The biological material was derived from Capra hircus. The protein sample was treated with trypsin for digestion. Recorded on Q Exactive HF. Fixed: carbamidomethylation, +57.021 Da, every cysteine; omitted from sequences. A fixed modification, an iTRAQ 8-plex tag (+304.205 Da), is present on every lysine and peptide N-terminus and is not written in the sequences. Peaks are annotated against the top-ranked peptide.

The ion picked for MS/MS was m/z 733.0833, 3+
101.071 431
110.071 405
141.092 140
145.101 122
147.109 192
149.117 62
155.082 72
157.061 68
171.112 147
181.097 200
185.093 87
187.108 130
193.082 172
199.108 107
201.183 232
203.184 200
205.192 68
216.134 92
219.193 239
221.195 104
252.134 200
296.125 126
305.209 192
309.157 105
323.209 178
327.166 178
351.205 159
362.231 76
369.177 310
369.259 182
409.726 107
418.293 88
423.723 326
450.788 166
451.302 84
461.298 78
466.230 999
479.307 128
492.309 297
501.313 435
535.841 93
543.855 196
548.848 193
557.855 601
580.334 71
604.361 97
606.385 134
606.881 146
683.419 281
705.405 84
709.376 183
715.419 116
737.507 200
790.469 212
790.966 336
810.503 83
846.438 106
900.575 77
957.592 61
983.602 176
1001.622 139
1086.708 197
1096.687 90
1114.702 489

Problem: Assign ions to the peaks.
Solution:
* 193.082 = y2 +SS
* 737.507 = b1 +K
* 369.259 = b1 2+
* 900.575 = b2 +Y
* 450.788 = b2 2+
* 1001.622 = b3 +T
* 501.313 = b3 2+
* 1114.702 = b4 +L
* 557.855 = b4 2+
* 606.385 = b5 2+ +P
* 683.419 = b7 2+ +PG
* 790.469 = b9 2+ +VD
* 983.602 = b3-H2O
* 492.309 = b3-H2O 2+
* 1096.687 = b4-H2O
* 548.848 = b4-H2O 2+
* 1086.708 = a4
* 252.134 = int PPG
* 309.157 = int PTQ-H2O
* 327.166 = int PTQ
* 369.177 = int PGVD
* 466.230 = int PPGVD
* 101.071 = imm Q
* 305.209 = cleaved tag
* 606.881 = b5 2+ isotope
* 790.966 = b9 2+ isotope

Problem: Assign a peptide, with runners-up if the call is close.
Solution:
1) KYTLPPGVDPTQVSS: confident

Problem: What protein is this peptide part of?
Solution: Heat shock protein beta-1 (A0A8C2S8X3), residues 137 to 151 (other genes whose proteins hold it: 3).